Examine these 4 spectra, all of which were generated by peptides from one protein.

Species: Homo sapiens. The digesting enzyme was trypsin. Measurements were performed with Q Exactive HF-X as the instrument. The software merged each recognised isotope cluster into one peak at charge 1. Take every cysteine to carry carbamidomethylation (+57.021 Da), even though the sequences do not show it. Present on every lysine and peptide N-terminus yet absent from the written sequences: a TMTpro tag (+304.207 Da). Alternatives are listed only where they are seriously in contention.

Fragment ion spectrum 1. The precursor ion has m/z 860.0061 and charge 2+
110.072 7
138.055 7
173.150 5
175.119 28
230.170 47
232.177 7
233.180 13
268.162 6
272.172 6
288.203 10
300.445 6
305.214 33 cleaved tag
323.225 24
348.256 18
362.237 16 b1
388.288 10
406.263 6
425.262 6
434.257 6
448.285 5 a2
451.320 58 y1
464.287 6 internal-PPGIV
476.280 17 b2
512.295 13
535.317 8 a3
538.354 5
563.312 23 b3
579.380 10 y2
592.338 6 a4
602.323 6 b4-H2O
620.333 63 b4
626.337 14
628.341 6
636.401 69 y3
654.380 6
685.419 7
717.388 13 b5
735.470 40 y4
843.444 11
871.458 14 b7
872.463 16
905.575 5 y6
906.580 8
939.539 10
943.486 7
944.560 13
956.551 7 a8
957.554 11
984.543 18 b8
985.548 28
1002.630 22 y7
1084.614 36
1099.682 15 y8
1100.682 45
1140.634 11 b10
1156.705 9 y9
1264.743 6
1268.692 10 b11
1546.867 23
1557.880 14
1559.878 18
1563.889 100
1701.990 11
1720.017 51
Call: GNSGPPGIVGQK (confidence 99%)

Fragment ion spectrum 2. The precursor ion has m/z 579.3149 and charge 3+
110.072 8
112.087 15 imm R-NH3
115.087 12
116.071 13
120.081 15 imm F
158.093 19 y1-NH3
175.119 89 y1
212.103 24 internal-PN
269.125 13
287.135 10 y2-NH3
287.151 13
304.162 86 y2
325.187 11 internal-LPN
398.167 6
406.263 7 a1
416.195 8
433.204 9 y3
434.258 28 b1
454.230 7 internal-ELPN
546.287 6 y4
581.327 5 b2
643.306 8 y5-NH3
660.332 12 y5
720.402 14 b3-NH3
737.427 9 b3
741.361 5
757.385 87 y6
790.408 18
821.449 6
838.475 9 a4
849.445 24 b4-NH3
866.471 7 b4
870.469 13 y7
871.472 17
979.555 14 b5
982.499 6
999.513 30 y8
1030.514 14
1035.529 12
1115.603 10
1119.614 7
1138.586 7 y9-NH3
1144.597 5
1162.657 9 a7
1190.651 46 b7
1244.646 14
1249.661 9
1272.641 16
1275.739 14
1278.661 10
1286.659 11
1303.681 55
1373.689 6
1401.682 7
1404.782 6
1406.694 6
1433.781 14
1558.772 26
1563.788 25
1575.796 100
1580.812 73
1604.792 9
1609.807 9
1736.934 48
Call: EFRELPNIEER (confidence 99%)

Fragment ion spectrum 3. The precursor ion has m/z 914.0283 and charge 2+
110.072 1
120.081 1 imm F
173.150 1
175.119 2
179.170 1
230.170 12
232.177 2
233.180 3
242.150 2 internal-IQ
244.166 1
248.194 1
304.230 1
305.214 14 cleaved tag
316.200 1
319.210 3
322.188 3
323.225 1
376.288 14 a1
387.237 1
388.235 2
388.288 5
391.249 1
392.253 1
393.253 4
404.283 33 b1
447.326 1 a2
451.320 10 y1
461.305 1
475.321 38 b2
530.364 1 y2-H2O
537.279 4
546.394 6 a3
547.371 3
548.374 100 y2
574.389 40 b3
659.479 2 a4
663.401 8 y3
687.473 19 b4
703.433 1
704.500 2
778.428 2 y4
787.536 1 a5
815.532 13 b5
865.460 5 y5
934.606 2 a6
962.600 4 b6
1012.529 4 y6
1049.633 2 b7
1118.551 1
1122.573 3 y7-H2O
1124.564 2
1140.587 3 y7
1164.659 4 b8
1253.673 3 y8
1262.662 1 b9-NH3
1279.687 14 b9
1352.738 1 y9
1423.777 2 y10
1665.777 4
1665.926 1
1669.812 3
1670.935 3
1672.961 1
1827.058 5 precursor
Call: VAVIQFSDDPK (confidence 99%)

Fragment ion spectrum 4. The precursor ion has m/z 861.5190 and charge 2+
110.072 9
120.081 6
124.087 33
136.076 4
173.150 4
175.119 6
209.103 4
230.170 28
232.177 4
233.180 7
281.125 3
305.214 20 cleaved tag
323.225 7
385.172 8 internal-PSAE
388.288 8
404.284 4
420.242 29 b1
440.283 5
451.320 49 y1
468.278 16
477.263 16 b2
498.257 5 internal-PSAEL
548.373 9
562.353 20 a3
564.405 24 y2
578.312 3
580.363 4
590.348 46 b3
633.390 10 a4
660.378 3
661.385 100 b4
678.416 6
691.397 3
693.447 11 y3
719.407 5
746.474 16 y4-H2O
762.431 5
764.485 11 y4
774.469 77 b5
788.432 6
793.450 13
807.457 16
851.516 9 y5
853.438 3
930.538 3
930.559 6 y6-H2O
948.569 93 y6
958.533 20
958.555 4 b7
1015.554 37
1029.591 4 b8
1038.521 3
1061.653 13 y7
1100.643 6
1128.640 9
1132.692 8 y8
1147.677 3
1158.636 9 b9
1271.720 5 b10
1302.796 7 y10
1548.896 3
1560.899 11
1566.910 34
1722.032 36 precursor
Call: DGLALPSAELK (confidence 99%)

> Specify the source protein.
Collagen alpha-3(VI) chain (COL6A3, P12111).